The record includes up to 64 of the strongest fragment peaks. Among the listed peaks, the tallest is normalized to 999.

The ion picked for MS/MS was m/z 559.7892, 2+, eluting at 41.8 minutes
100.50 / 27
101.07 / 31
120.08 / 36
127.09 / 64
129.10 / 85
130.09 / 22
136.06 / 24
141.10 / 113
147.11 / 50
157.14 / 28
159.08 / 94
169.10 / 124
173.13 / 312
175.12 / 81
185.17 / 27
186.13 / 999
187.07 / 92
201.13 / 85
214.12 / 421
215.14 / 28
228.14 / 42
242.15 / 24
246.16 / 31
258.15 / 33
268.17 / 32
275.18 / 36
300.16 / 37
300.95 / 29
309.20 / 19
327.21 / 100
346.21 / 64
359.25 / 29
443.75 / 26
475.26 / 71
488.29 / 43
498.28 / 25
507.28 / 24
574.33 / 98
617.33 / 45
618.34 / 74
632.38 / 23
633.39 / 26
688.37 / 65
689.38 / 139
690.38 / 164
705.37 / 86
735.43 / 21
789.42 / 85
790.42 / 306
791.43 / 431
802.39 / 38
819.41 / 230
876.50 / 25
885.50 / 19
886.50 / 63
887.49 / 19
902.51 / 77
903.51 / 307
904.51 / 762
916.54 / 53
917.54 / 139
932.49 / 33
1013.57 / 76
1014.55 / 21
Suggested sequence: DAINMVEAGAK [99%]
PTMs: none
Formula: C46H79N13O17S
Theoretical neutral mass: 1117.5438 Da
Share of listed intensity explained: 17%
Protein match: Polyribonucleotide nucleotidyltransferase (pnp, A0A1D2KHP7)
Measured neutral mass: 1117.564 Da
Order not fixed by the main ion series: D1-A2, G9-A10
Peaks accounted for: 129.10 is y1-H2O, 130.09 is y1-NH3, 147.11 is y1, 159.08 is a2, 187.07 is b2, 201.13 is y2-NH3, 258.15 is y3-NH3, 275.18 is y3, 300.16 is b3, 346.21 is y4, 475.26 is y5, 574.33 is y6, 705.37 is y7, 802.39 is y8-NH3, 819.41 is y8, 932.49 is y9

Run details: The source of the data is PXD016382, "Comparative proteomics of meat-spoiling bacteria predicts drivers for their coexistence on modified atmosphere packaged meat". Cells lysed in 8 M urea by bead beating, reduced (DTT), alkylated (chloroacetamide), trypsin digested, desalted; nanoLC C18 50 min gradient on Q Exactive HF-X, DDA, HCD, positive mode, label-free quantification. The sample: material: bacterial cells; medium: meat simulation medium; time: exponential growth phase. Digestion of the proteins employed trypsin. The spectra come from Q Exactive HF-X, and fragmentation was by HCD.